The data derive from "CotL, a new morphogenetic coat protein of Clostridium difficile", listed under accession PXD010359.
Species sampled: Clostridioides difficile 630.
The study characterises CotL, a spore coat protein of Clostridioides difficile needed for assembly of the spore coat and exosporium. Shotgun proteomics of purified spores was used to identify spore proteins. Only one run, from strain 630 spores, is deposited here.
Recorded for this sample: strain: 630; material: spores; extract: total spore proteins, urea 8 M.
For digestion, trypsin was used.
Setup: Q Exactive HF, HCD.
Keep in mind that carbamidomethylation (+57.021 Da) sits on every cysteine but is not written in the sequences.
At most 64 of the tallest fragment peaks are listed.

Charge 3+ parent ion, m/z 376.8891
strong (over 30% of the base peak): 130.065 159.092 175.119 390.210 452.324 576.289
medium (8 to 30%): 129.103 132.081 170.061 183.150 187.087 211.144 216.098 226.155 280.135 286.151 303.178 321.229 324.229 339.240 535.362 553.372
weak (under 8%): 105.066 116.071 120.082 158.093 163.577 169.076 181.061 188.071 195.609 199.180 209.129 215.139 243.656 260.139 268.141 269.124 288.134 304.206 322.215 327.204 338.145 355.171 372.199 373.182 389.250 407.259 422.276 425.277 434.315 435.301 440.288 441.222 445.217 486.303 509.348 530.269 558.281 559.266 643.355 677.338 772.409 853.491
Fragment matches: 390.210 -> y3, 159.092 -> imm W, 576.289 -> y4, 452.324 -> b4, 175.119 -> y1, 339.240 -> b3, 553.372 -> b5, 183.150 -> PI-CO internal, 321.229 -> b3-H2O, 303.178 -> y2, 211.144 -> PI internal, 280.135 -> y4-NH3^2, 535.362 -> b5-H2O, 226.155 -> b2, 286.151 -> y2-NH3, 324.229 -> PIL internal, 216.098 -> SQ internal, 677.338 -> y5, 158.093 -> y1-NH3, 373.182 -> y3-NH3, 772.409 -> y6-H2O, 288.134 -> TW internal, 559.266 -> y4-NH3, 260.139 -> TW-CO internal, 209.129 -> b2-NH3, 322.215 -> b3-NH3, 105.066 -> b2-NH3^2, 372.199 -> y3-H2O, 434.315 -> b4-H2O, 195.609 -> y3^2, 435.301 -> b4-NH3, 425.277 -> PILT internal, 558.281 -> y4-H2O, 215.139 -> LT internal
Suggested sequence: KPILTWSQR
Probability correct: 99%
Could also be: -
Elemental formula: C52H85N15O13; Precursor mass error: +0.3 ppm; Bond coverage: 7 of 8; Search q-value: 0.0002; Species: Clostridioides difficile; Order not shown by the fragments: K1-P2